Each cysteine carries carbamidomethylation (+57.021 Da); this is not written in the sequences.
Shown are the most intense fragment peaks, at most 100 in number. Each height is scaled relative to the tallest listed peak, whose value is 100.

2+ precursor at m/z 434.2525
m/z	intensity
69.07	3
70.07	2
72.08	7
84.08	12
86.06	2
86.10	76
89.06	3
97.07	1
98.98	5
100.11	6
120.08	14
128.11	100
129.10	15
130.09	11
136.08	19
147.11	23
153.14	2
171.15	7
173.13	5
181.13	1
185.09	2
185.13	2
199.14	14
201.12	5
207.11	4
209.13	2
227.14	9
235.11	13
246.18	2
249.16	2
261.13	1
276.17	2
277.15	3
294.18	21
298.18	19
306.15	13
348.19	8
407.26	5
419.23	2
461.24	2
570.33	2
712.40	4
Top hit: (ac)-IAAYLFK (prob. 90%)
Mass error: +0.3 ppm
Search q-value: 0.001
Source protein: Clathrin heavy chain 1 (CLTC, Q00610)
Taxon: Homo sapiens
Observed mass: 866.490 Da
Order not shown by the fragments: none
Annotation: imm. K-17 at 84.08, imm. L/I at 86.10, imm. F at 120.08, a1 at 128.11, y1-18 at 129.10, y1-17 at 130.09, imm. Y at 136.08, y1 at 147.11, a2 at 199.14, int AY-28 at 207.11, b2-18 at 209.13, b2 at 227.14, int AY at 235.11, y2-18 at 276.17, y2-17 at 277.15, y2 at 294.18, b3 at 298.18, int AAY at 306.15, y6-17^2 at 348.19, y3 at 407.26, int AAYL at 419.23, b4 at 461.24, y4 at 570.33, y6 at 712.40

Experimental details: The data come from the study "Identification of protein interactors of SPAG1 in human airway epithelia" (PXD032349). The sample material stems from Homo sapiens. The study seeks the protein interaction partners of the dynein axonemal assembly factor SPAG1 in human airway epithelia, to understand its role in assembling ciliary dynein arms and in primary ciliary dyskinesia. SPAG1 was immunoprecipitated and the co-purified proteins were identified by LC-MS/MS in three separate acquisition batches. Peptides were produced with trypsin as the protease. Fragmentation: HCD; instrument: Q Exactive HF.